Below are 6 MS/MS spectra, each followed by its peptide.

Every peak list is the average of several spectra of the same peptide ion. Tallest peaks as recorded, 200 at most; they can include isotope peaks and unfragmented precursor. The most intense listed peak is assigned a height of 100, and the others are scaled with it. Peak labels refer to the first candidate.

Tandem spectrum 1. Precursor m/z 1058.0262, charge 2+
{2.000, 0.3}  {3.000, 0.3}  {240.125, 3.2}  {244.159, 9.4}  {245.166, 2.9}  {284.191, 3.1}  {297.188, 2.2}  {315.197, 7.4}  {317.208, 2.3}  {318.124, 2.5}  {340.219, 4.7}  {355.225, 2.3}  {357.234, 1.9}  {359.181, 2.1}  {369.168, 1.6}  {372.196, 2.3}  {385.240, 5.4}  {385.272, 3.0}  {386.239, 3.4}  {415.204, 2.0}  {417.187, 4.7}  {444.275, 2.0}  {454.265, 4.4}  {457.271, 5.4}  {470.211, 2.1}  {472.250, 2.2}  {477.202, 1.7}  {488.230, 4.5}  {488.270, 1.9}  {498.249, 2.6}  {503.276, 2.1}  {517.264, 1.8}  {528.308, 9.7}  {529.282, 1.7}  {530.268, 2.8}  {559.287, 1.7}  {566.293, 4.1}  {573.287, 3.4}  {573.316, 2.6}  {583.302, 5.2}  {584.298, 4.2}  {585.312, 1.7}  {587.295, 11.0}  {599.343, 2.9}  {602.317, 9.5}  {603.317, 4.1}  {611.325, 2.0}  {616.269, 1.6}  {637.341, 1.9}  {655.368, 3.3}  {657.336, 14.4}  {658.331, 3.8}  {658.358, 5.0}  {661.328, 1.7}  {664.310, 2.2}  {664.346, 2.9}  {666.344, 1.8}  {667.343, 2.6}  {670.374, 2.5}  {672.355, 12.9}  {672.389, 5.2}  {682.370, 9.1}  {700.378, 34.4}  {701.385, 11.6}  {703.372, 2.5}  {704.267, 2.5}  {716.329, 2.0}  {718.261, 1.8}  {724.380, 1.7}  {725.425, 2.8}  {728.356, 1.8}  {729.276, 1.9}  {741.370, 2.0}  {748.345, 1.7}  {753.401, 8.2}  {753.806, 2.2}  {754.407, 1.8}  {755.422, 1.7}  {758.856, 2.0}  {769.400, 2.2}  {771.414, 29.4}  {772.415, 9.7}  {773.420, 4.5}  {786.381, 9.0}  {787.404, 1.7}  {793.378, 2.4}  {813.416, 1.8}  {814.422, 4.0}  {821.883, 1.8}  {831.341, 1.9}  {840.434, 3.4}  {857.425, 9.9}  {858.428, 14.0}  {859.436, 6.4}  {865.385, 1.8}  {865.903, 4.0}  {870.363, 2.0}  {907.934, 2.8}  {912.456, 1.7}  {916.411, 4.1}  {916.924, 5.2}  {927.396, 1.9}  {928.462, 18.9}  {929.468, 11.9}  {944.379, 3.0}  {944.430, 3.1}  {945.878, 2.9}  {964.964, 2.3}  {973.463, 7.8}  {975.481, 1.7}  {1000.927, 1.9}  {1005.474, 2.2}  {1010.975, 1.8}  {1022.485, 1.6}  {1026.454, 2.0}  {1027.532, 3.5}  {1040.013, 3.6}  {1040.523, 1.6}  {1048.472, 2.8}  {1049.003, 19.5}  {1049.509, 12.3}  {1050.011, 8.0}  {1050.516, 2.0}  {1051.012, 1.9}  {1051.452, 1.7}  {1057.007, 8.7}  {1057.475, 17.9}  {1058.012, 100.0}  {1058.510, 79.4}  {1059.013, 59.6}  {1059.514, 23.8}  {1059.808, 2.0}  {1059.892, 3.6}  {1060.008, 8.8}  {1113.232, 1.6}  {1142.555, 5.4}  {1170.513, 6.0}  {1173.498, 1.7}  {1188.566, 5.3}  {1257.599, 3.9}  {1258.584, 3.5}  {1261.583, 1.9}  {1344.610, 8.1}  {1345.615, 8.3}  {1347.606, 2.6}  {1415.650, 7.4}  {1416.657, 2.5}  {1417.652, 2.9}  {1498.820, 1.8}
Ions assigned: 244.159 y2+ | 315.197 y3+ | 457.271 y5+ | 528.308 y6+ | 657.336 y7+ | 786.381 y8+ | 857.425 y9+ | 928.462 y10+ | 1027.532 y11+ | 1142.555 y12+ | 1257.599 y13+ | 1344.610 y14+ | 1415.650 y15+ | 865.903 y18++ | 916.411 y19++ | 284.191 b3+ | 385.240 b4+ | 700.378 b7+ | 771.414 b8+ | 858.428 b9+ | 973.463 b10+ | 1258.584 b13+ | 297.188 y3-H2O+ | 664.310 y14-NH3++ | 454.265 b5-H2O+ | 583.302 b6-H2O+ | 682.370 b7-H2O+ | 753.401 b8-H2O+ | 840.434 b9-H2O+ | 672.389 a7+ | 1049.003 parent-H2O++ | 1058.012 parent++ | 318.124 TSE internal | 417.187 TSEV internal | 245.166 y2+ iso1 | 658.331 y7+ iso1 | 701.385 b7+ iso1 | 754.407 b8-H2O+ iso1 | 755.422 b8-H2O+ iso2 | 772.415 b8+ iso1 | 773.420 b8+ iso2 | 859.436 b9+ iso1 | 916.924 y19++ iso1 | 929.468 y10+ iso1 | 1049.509 parent-H2O++ iso1 | 1050.011 parent-H2O++ iso2 | 1050.516 parent-H2O++ iso3 | 1058.510 parent++ iso1 | 1059.013 parent++ iso2 | 1059.514 parent++ iso3 | 1345.615 y14+ iso1 | 1416.657 y15+ iso1 | 1417.652 y15+ iso2
Proposed peptides:
#1 VALTSEVASDDVAAEEAAAAPK 99%
Calculated monoisotopic mass: 2114.0379 Da

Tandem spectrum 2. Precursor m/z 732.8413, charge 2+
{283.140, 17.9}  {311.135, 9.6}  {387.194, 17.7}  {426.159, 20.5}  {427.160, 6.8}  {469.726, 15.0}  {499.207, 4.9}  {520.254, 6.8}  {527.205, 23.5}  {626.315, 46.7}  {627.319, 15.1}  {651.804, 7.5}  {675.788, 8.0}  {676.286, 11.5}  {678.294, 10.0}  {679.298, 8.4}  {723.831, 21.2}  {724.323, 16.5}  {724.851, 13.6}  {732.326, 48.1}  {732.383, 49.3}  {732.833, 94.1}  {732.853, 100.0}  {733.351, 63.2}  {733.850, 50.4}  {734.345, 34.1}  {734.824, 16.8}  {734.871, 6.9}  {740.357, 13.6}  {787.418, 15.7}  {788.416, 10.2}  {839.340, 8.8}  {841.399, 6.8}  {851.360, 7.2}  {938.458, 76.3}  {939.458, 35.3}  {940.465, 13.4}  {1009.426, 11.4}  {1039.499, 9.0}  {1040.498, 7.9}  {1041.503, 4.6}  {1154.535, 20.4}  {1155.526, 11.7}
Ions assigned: 387.194 y3+ | 626.315 y6+ | 740.357 y7+ | 841.399 y8+ | 938.458 y9+ | 469.726 y9++ | 1039.499 y10+ | 520.254 y10++ | 1154.535 y11+ | 311.135 b2+ | 426.159 b3+ | 527.205 b4+ | 839.340 b7+ | 283.140 a2+ | 499.207 a4+ | 723.831 parent-H2O++ | 724.323 parent-NH3++ | 732.833 parent++ | 427.160 b3+ iso1 | 627.319 y6+ iso1 | 939.458 y9+ iso1 | 940.465 y9+ iso2 | 1040.498 y10+ iso1 | 1041.503 y10+ iso2 | 1155.526 y11+ iso1
Proposed peptides:
#1 YFDTPTNPAAPDR 99%
Calculated monoisotopic mass: 1463.6681 Da

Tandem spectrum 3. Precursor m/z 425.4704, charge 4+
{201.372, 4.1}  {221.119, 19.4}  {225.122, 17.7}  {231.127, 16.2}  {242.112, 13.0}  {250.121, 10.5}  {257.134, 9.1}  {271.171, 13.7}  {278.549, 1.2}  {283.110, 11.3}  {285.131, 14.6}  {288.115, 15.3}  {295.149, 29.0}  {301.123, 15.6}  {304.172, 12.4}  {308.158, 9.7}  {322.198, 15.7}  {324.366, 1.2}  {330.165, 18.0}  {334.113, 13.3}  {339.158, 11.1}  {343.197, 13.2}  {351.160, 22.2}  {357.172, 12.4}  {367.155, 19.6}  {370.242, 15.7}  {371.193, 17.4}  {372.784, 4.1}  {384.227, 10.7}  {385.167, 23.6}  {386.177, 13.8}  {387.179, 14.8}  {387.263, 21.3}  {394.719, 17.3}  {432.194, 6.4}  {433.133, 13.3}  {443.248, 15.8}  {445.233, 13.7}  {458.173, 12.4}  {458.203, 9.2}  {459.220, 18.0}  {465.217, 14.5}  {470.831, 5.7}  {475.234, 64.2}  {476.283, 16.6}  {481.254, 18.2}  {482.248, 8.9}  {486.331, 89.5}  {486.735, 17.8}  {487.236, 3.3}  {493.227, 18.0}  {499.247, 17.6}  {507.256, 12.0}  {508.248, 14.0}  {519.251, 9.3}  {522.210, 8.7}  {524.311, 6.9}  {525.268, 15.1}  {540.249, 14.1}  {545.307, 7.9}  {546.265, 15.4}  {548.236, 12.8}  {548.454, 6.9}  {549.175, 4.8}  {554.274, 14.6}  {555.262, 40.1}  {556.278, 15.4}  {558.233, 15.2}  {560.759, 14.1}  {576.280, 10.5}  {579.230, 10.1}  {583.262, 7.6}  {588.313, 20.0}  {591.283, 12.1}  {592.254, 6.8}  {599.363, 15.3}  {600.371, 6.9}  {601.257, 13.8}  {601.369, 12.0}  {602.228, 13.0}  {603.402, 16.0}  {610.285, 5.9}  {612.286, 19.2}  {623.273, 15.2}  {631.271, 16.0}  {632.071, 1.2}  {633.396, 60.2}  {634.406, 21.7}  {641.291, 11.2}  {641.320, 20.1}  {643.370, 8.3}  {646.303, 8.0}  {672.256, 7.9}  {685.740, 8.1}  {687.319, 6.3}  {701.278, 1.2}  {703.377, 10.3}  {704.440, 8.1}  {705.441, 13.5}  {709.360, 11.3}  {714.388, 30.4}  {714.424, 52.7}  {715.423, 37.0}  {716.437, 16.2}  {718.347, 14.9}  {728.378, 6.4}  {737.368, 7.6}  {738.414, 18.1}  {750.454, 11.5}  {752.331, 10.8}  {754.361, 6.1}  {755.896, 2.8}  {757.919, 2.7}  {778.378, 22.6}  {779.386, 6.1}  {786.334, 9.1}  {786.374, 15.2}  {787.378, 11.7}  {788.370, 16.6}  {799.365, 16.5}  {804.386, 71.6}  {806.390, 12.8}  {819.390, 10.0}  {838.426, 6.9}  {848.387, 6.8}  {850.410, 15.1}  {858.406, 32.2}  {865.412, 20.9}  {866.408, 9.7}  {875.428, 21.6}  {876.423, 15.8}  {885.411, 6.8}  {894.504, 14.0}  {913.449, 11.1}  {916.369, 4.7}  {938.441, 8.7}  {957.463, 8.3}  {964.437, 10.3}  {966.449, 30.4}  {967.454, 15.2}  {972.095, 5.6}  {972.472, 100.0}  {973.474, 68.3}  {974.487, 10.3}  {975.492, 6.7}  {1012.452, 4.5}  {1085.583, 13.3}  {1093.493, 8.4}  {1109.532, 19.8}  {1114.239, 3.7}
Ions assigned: 475.234 y3+ | 588.313 y4+ | 804.386 y6+ | 875.428 y7+ | 972.472 y8+ | 486.735 y8++ | 1109.532 y9+ | 555.262 y9++ | 443.248 b4+ | 556.278 b10++ | 295.149 y2-NH3+ | 458.203 y3-NH3+ | 786.374 y6-H2O+ | 858.406 y7-NH3+ | 546.265 y9-H2O++ | 709.360 b6-H2O+ | 806.390 b7-H2O+ | 1093.493 b10-H2O+ | 288.115 ASE internal | 330.165 SEI internal | 385.167 PASE internal | 386.177 TFH internal | 493.227 SEIY internal | 487.236 y8++ iso1 | 787.378 y6-H2O+ iso1 | 876.423 y7+ iso1 | 973.474 y8+ iso1 | 974.487 y8+ iso2 | 975.492 y8+ iso3
Proposed peptides:
#1 VELTFHPASEIYHR 99%
Calculated monoisotopic mass: 1697.8526 Da

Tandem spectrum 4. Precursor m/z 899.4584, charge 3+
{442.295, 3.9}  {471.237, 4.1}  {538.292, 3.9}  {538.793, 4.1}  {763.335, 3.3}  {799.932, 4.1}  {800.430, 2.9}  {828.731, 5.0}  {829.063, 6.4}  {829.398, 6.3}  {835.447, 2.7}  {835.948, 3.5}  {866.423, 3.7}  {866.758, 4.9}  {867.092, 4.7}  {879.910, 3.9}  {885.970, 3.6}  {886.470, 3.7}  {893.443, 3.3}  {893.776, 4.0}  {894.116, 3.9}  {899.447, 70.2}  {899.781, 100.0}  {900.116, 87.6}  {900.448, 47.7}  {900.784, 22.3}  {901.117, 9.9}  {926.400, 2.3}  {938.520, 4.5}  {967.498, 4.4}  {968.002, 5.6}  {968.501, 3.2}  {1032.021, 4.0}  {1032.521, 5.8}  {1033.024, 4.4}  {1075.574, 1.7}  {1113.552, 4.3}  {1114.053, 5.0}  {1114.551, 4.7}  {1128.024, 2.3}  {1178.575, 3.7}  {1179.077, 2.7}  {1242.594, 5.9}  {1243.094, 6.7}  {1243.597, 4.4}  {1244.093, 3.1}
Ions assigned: 442.295 y4+ | 938.520 y8+ | 1075.574 y9+ | 538.292 y9++ | 799.932 y14++ | 835.447 y15++ | 885.970 y16++ | 967.498 y17++ | 1032.021 y18++ | 1113.552 y19++ | 1242.594 y21++ | 828.731 y21+++ | 866.423 y22+++ | 471.237 b4+ | 763.335 b6+ | 926.400 b7+ | 879.910 b15++ | 1128.024 b19++ | 893.443 parent-H2O+++ | 899.447 parent+++ | 538.793 y9++ iso1 | 800.430 y14++ iso1 | 829.063 y21+++ iso1 | 829.398 y21+++ iso2 | 835.948 y15++ iso1 | 866.758 y22+++ iso1 | 867.092 y22+++ iso2 | 886.470 y16++ iso1 | 893.776 parent-H2O+++ iso1 | 894.116 parent-H2O+++ iso2 | 899.781 parent+++ iso1 | 900.116 parent+++ iso2 | 900.448 parent+++ iso3 | 968.002 y17++ iso1 | 968.501 y17++ iso2 | 1032.521 y18++ iso1 | 1033.024 y18++ iso2 | 1114.053 y19++ iso1 | 1114.551 y19++ iso2 | 1243.094 y21++ iso1 | 1243.597 y21++ iso2 | 1244.093 y21++ iso3
Proposed peptides:
#1 VLEEYEYTAHSSLVHSFYVPVVK 90%
Calculated monoisotopic mass: 2695.3534 Da

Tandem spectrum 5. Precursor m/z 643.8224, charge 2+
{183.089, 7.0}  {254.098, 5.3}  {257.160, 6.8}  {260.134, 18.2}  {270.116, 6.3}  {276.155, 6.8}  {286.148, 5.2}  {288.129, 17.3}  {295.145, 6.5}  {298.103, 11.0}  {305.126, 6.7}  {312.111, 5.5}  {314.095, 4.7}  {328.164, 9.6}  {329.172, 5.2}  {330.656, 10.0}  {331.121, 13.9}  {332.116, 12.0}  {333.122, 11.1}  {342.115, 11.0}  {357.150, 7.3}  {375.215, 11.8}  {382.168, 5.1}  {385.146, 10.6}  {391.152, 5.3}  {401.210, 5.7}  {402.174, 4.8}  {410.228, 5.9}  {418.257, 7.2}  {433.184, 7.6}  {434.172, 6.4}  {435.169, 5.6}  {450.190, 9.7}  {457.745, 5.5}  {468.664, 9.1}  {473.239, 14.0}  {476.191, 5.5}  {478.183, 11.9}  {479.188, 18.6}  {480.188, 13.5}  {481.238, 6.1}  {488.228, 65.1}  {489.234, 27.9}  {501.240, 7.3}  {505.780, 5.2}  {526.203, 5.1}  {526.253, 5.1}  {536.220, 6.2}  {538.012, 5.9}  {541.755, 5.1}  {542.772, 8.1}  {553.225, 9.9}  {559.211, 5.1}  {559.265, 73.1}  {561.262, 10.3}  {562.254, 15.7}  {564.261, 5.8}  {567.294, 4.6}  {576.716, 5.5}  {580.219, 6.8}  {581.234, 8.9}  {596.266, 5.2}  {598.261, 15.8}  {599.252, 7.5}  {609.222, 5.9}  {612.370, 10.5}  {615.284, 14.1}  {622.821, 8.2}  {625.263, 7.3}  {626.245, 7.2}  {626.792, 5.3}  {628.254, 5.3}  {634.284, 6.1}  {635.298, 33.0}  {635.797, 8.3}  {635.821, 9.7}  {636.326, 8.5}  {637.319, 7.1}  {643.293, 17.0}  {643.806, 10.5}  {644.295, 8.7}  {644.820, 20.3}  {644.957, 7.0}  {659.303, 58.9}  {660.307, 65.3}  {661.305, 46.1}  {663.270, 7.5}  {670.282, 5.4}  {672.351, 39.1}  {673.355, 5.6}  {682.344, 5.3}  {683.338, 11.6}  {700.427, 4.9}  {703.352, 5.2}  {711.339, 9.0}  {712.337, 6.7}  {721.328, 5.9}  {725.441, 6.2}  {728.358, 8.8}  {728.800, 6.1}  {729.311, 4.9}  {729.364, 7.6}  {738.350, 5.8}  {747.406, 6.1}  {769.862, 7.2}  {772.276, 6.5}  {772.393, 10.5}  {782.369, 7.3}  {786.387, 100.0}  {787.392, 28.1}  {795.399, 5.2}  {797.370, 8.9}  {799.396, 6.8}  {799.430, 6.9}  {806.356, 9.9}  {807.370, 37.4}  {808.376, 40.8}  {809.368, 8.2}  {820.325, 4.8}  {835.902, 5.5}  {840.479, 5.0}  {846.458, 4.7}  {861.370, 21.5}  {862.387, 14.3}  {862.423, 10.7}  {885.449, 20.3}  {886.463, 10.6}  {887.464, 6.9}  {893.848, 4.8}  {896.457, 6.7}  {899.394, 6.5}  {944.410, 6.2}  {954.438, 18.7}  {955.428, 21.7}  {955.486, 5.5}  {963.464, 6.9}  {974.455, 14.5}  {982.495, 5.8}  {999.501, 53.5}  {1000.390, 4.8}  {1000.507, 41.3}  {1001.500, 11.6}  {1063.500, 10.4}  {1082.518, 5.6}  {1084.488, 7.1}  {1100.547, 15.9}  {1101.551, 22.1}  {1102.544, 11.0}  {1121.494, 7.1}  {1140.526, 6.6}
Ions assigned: 276.155 y2+ | 488.228 y4+ | 559.265 y5+ | 672.351 y6+ | 786.387 y7+ | 885.449 y8+ | 999.501 y9+ | 1100.547 y10+ | 288.129 b2+ | 402.174 b3+ | 501.240 b4+ | 615.284 b5+ | 728.358 b6+ | 799.396 b7+ | 896.457 b8+ | 1140.526 b10+ | 328.164 y6-NH3++ | 982.495 y9-NH3+ | 1082.518 y10-H2O+ | 270.116 b2-H2O+ | 385.146 b3-NH3+ | 598.261 b5-NH3+ | 711.339 b6-NH3+ | 782.369 b7-NH3+ | 260.134 a2+ | 473.239 a4+ | 635.298 parent-NH3++ | 643.806 parent++ | 489.234 y4+ iso1 | 635.797 parent-NH3++ iso1 | 673.355 y6+ iso1 | 712.337 b6-NH3+ iso1 | 729.364 b6+ iso1 | 787.392 y7+ iso1 | 886.463 y8+ iso1 | 887.464 y8+ iso2 | 1000.507 y9+ iso1 | 1001.500 y9+ iso2
Proposed peptides:
#1 WTNVNIAPDEK 99%
Calculated monoisotopic mass: 1285.6303 Da

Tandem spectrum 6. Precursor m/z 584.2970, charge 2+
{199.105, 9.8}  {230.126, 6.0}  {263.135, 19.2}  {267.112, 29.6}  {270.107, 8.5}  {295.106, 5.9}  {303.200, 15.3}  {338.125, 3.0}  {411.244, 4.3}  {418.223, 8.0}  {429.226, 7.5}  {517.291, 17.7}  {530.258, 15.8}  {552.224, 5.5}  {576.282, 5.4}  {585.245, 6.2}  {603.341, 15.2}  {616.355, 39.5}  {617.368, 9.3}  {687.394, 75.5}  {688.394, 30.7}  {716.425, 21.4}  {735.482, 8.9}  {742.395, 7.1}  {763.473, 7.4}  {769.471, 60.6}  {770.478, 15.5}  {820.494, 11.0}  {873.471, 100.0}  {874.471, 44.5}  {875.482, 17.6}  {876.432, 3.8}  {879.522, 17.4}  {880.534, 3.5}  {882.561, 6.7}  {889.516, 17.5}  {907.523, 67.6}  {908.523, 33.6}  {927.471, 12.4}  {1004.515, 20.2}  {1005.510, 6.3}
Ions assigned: 303.200 y3+ | 418.223 y4+ | 517.291 y5+ | 616.355 y6+ | 687.394 y7+ | 873.471 y8+ | 1004.515 y9+ | 295.106 b2+ | 552.224 b4+ | 267.112 a2+ | 617.368 y6+ iso1 | 688.394 y7+ iso1 | 874.471 y8+ iso1 | 875.482 y8+ iso2 | 1005.510 y9+ iso1
Proposed peptides:
#1 YMWAVVDGVK 99%
Calculated monoisotopic mass: 1166.5794 Da

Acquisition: Sample organism: Zea mays. Peptide fragmentation: CID.